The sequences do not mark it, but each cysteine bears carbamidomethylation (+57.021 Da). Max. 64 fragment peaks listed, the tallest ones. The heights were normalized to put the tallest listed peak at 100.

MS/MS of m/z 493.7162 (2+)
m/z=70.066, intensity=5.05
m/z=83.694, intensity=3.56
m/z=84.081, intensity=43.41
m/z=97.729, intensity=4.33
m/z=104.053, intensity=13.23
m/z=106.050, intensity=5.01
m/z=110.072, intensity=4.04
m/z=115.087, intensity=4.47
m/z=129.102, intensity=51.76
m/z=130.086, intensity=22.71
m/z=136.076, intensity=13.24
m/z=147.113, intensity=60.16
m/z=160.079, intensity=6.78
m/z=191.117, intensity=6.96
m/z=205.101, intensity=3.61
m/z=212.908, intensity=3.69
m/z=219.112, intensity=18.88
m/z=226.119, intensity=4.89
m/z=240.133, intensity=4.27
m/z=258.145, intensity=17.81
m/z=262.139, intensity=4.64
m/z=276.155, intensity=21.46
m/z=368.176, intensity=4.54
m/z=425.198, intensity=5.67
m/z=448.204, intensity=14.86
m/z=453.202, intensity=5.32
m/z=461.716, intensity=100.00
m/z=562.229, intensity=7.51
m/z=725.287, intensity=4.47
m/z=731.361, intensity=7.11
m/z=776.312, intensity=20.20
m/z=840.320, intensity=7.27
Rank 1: M[Oxidation]REEYDK
Estimated confidence: strong
Also possible: n/a
Molecular formula: C40H63N11O16S
Theoretical neutral mass: 985.4175 Da
Cleavages seen: 3 of 6
Species: Homo sapiens
Observed mass: 985.418 Da
Marked peaks:
m/z 84.081: immonium K-17
m/z 104.053: immonium M
m/z 129.102: y1-18
m/z 130.086: y1-17
m/z 136.076: immonium Y
m/z 147.113: y1
m/z 262.139: y2
m/z 425.198: y3
m/z 461.716: precursor-64(2+)
m/z 562.229: b4
m/z 725.287: b5
m/z 840.320: b6

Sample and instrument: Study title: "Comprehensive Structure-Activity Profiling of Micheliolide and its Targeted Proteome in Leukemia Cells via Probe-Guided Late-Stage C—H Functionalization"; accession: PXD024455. Sample from Homo sapiens. The sample: strain: M9-ENL1; material: cell lysate; extract: neutravidin pull-down with biotinylated micheliolide probe. enzyme=trypsin. The fragmentation method was HCD, and the measurements were made on Q Exactive Plus.